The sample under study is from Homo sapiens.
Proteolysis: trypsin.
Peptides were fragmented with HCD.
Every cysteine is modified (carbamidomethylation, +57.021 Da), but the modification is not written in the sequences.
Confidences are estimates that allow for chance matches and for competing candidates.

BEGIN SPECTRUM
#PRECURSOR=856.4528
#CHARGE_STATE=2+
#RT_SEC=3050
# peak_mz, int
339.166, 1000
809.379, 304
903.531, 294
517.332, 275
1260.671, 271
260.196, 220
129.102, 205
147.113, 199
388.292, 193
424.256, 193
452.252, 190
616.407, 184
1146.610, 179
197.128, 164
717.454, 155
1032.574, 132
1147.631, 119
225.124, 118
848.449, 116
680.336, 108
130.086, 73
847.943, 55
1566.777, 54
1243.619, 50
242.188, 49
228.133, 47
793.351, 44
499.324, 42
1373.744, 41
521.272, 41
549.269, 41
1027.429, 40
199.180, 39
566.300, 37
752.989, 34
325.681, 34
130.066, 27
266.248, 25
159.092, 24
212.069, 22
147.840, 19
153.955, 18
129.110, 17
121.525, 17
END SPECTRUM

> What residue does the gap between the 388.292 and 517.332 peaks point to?
Observed 129.040, residue mass 129.043, matched to glutamate (E).

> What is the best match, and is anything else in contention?
* [Gln->pyro-Glu]-QINLNNEWTVEKLK | 99%

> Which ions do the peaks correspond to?
147.11: y1
260.20: y2
388.29: y3
517.33: y4
616.41: y5
717.45: y6
903.53: y7
1032.57: y8
1146.61: y9
1260.67: y10
1373.74: y11
225.12: b2
339.17: b3
452.25: b4
566.30: b5
680.34: b6
809.38: b7
129.10: y1-H2O
130.09: y1-NH3
242.19: y2-H2O
499.32: y4-H2O
549.27: b5-NH3
197.13: a2
424.26: a4
847.94: precursor-NH3^2
228.13: internal IN
159.09: immonium W

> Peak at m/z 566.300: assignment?
The signal at m/z 566.300 corresponds to b5, namely the first 5 residues (QINLN), charge 1+.

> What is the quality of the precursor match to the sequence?
Taking 856.4543 as the calculated m/z, the error equals -1.8 ppm.